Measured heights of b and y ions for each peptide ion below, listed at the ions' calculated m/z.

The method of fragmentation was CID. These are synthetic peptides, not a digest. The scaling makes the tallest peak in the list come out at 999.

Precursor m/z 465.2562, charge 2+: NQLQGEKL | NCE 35
* 687.4036; 999 "y6"
* 243.1088; 599 "b2"
* 446.2609; 420 "y4"
* 670.3155; 390 "b6"
* 574.3195; 380 "y5"
* 356.1928; 320 "b3"
* 260.1969; 270 "y2"
* 399.7089; 210 "b7++"
* 484.2514; 140 "b4"
* 798.4105; 140 "b7"
* 408.2347; 110 "y7++"
* 389.2395; 40 "y3"
* 541.2729; 30 "b5"
* 132.1019; 20 "y1"
* 815.4622; 10 "y7"

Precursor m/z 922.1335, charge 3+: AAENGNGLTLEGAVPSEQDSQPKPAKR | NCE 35
* 734.3812; 999 "y13++"
* 1019.5318; 859 "y19++"
* 847.9446; 559 "y16++"
* 1104.5846; 400 "y21++"
* 969.0080; 350 "y18++"
* 912.4659; 330 "y17++"
* 1190.1168; 270 "y23++"
* 783.9153; 240 "y14++"
* 1076.0739; 170 "y20++"
* 1247.1382; 170 "y24++"
* 1161.6061; 160 "y22++"
* 819.4339; 120 "y15++"
* 911.5421; 80 "y8"
* 696.4515; 70 "y6"
* 1297.6383; 70 "b14"
* 1311.6595; 50 "y25++"
* 456.2747; 40 "y8++"
* 471.3038; 40 "y4"
* 557.2314; 30 "b6"
* 685.8548; 30 "y12++"
* 727.3369; 30 "b8"
* 1070.5112; 30 "b11"
* 1198.5698; 30 "b13"
* 1467.7550; 30 "y13"
* 642.3387; 20 "y11++"
* 824.5101; 20 "y7"
* 828.3846; 20 "b9"
* 941.4687; 20 "b10"
* 1295.6409; 20 "b26++"
* 386.1670; 10 "b4"
* 513.7881; 10 "y9++"
* 577.8174; 10 "y10++"
* 614.2529; 10 "b7"
* 1026.5691; 10 "y9"
* 1127.5327; 10 "b12"
* 1154.6277; 10 "y10"

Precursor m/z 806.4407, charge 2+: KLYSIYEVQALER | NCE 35
* 1007.5156; 999 "y8"
* 1370.6951; 380 "y11"
* 1207.6317; 340 "y10"
* 844.4523; 310 "y7"
* 715.4097; 250 "y6"
* 605.3657; 210 "b5"
* 1120.5997; 200 "y9"
* 616.3413; 170 "y5"
* 1483.7792; 130 "y12"
* 488.2827; 100 "y4"
* 996.5400; 100 "b8"
* 768.4291; 90 "b6"
* 897.4716; 90 "b7"
* 1124.5986; 60 "b9"
* 405.2496; 50 "b3"
* 417.2456; 40 "y3"
* 1308.7198; 40 "b11"
* 1437.7625; 40 "b12"
* 492.2816; 30 "b4"
* 1195.6357; 30 "b10"
* 242.1863; 20 "b2"
* 304.1616; 20 "y2"
* 598.3215; 20 "b10++"
* 742.3932; 20 "y12++"

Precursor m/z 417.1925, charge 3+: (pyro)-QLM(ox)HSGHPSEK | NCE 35
* 460.2402; 999 "y4"
* 439.7094; 509 "y8++"
* 552.2324; 330 "b10++"
* 372.1588; 300 "b3"
* 790.3301; 220 "b7"
* 487.7111; 130 "b9++"
* 653.2712; 110 "b6"
* 509.2177; 80 "b4"
* 147.1128; 70 "y1"
* 654.3206; 70 "y6"
* 596.2497; 50 "b5"
* 225.1234; 40 "b2"
* 299.1532; 40 "y5++"
* 327.6639; 40 "y6++"
* 513.2271; 40 "y9++"
* 276.1554; 30 "y2"
* 597.2991; 30 "y5"
* 741.3526; 30 "y7"
* 444.1951; 20 "b8++"

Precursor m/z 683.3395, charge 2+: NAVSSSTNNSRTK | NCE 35
* 1081.5232; 999 "y10"
* 590.7994; 913 "y11++"
* 541.2653; 396 "y10++"
* 994.4912; 327 "y9"
* 605.3365; 310 "y5"
* 285.1557; 293 "b3"
* 907.4592; 276 "y8"
* 626.3180; 207 "y12++"
* 820.4272; 190 "y7"
* 1219.5662; 172 "b12"
* 546.2518; 155 "b6"
* 719.3795; 155 "y6"
* 610.2867; 138 "b12++"
* 491.2936; 121 "y4"
* 647.2995; 121 "b7"
* 1180.5917; 121 "y11"
* 962.4174; 103 "b10"
* 372.1878; 86 "b4"
* 1118.5184; 86 "b11"
* 454.2332; 69 "y8++"
* 497.7492; 69 "y9++"
* 761.3424; 69 "b8"
* 875.3854; 69 "b9"
* 248.1605; 52 "y2"
* 404.2616; 52 "y3"
* 459.2198; 52 "b5"
* 360.1934; 17 "y6++"

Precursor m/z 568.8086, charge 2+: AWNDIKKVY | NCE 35
* 478.2716; 999 "b8++"
* 258.1237; 290 "b2"
* 440.2504; 290 "y7++"
* 879.4935; 270 "y7"
* 487.1936; 240 "b4"
* 533.2900; 210 "y8++"
* 537.3395; 190 "y4"
* 856.4676; 180 "b7"
* 955.5359; 140 "b8"
* 650.4236; 130 "y5"
* 182.0812; 120 "y1"
* 409.2445; 120 "y3"
* 765.4505; 110 "y6"
* 281.1496; 90 "y2"
* 600.2776; 80 "b5"
* 269.1734; 50 "y4++"
* 428.7374; 50 "b7++"
* 325.7154; 30 "y5++"
* 728.3726; 30 "b6"
* 372.1666; 20 "b3"

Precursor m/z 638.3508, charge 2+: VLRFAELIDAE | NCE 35
* 942.5771; 999 "b8"
* 564.8242; 649 "b10++"
* 529.3057; 390 "b9++"
* 829.4930; 310 "b7"
* 334.1245; 250 "y3"
* 1057.6040; 240 "b9"
* 560.2926; 210 "y5"
* 587.3664; 160 "b5"
* 716.4090; 160 "b6"
* 1128.6411; 150 "b10"
* 471.7922; 130 "b8++"
* 588.8166; 120 "y10++"
* 447.2086; 110 "y4"
* 516.3293; 100 "b4"
* 219.0975; 90 "y2"
* 415.2502; 60 "b7++"
* 532.2745; 60 "y9++"
* 689.3352; 60 "y6"
* 369.2609; 50 "b3"
* 907.4407; 50 "y8"
* 1176.6259; 50 "y10"
* 760.3723; 40 "y7"
* 1063.5419; 20 "y9"
* 358.7081; 10 "b6++"

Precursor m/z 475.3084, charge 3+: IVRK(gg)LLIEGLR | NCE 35
* 419.2871; 999 "b6++"
* 587.3511; 739 "y5"
* 345.2245; 509 "y3"
* 362.7451; 400 "b5++"
* 700.4352; 330 "y6"
* 606.3828; 310 "y9++"
* 540.3504; 200 "b8++"
* 625.4032; 160 "b10++"
* 724.4828; 160 "b5"
* 655.9170; 140 "y10++"
* 837.5669; 130 "b6"
* 294.1792; 100 "y5++"
* 185.1341; 90 "b3++"
* 175.1190; 80 "y1"
* 213.1598; 80 "b2"
* 369.2609; 80 "b3"
* 611.3987; 80 "b4"
* 173.1159; 50 "y3++"
* 288.2030; 50 "y2"
* 350.7213; 50 "y6++"
* 568.8611; 50 "b9++"
* 306.2030; 20 "b4++"
* 528.3322; 20 "y8++"